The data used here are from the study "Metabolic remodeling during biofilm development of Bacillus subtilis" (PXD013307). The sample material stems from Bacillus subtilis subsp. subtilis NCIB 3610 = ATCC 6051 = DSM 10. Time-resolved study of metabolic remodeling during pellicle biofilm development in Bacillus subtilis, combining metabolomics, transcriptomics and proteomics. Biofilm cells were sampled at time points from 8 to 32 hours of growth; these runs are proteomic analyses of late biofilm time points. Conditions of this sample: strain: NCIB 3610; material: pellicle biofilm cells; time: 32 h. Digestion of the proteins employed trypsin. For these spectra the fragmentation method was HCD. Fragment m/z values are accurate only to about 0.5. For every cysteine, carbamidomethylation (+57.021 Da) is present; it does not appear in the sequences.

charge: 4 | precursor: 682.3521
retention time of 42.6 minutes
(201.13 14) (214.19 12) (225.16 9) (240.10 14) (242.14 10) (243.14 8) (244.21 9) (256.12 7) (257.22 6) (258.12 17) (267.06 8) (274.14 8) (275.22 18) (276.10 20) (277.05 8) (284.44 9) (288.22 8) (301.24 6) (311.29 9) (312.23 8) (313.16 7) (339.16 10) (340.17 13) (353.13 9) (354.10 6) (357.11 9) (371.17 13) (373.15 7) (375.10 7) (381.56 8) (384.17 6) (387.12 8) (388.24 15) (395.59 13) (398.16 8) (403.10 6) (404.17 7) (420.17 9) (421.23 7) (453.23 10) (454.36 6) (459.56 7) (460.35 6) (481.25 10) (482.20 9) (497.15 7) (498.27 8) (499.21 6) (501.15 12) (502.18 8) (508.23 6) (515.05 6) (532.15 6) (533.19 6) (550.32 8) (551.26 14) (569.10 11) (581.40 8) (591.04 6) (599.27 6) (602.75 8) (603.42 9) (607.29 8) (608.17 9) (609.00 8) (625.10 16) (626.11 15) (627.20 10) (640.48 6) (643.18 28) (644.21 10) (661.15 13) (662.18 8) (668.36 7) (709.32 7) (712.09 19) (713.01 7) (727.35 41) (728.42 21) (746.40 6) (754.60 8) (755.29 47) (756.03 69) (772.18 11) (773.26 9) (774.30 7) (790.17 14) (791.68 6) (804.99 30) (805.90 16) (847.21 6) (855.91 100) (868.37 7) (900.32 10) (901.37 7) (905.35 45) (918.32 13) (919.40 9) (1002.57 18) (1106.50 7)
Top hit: QLEQSGFQVTVSSMSDFKPNQLKK - secure
Calculated monoisotopic mass: 2725.3745 Da | Matched intensity: 42% | Backbone bonds with an ion: 14 of 23 | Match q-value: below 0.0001 | From protein: Sulfite reductase [NADPH] flavoprotein alpha-component (cysJ, O32214) | Neutral mass: 2725.379 Da
Interpreted peaks:
- a2, 214.19
- b2-NH3, 225.16
- b2, 242.14
- y2-NH3, 258.12
- y2, 275.22
- b3-H2O, 353.13
- b3, 371.17
- y3, 388.24
- b4-H2O, 481.25
- b6, 643.18
- b6 isotope, 644.21
- y11++, 668.36
- y12++, 712.09
- y6, 727.35
- y6 isotope, 728.42
- y13++, 755.29
- b7, 790.17
- y14++, 804.99
- y15++, 855.91
- b8-H2O, 900.32
- y16++, 905.35
- b8, 918.32
- b8 isotope, 919.40
- y8, 1002.57